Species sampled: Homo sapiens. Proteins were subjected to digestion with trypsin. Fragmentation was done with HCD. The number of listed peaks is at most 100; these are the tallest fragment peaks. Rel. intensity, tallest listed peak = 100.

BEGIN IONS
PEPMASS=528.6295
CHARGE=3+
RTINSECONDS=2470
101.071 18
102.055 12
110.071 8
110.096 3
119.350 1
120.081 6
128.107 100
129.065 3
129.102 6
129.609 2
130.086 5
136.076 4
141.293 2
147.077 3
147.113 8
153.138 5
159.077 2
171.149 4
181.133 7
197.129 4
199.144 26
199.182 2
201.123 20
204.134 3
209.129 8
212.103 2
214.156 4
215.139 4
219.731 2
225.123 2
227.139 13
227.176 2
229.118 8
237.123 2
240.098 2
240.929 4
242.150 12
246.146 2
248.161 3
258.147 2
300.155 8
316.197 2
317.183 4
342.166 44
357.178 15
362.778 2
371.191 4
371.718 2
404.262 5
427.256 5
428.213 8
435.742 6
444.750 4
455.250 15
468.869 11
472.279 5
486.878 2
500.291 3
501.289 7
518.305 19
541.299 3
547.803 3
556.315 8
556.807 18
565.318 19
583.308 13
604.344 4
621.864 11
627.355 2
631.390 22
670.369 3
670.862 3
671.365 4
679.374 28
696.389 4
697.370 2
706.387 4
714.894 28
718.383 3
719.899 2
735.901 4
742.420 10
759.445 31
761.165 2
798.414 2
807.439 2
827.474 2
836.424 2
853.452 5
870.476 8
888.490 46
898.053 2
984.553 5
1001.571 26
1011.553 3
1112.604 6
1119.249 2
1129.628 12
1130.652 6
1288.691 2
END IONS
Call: [Acetyl]-LADIQIEQLNRTK
Reliability: 0.99
Runners-up: -
Mods: acetylation on the N-terminus; Elemental formula: C68H118N20O23; Precursor mass error: -0.8 ppm; Intensity explained: 82%; Protein match: Prefoldin subunit 1 (PFDN1, O60925); Protein positions: 29-41; Measured neutral mass: 1582.867 Da
Annotated peaks: 101.071 (Q immonium), 102.055 (E immonium), 128.107 (a1), 129.102 (y1-H2O), 130.086 (y1-NH3), 147.113 (y1), 199.144 (a2), 201.123 (internal-DI-CO), 209.129 (b2-H2O), 214.156 (internal-IQ-CO), 227.139 (b2), 229.118 (internal-DI), 242.150 (internal-IQ), 248.161 (y2), 300.155 (internal-ADI), 316.197 (y5(2+)), 342.166 (b3), 357.178 (internal-DIQ), 371.191 (internal-QIE), 371.718 (y6-NH3(2+)), 404.262 (y3), 427.256 (a4), 428.213 (internal-ADIQ), 435.742 (y7-H2O(2+)), 444.750 (y7(2+)), 455.250 (b4), 500.291 (y4-H2O), 501.289 (y8(2+)), 518.305 (y4), 556.315 (y9-H2O(2+)), 556.807 (y9-NH3(2+)), 565.318 (y9(2+)), 583.308 (b5), 621.864 (y10(2+)), 631.390 (y5), 670.369 (y11-H2O(2+)), 670.862 (y11-NH3(2+)), 671.365 (y11-NH3(2+)+i), 679.374 (y11(2+)), 696.389 (b6), 706.387 (y12-NH3(2+)), 714.894 (y12(2+)), 742.420 (y6-NH3), 759.445 (y6), 870.476 (y7-H2O), 888.490 (y7), 984.553 (y8-NH3), 1001.571 (y8), 1112.604 (y9-NH3), 1129.628 (y9)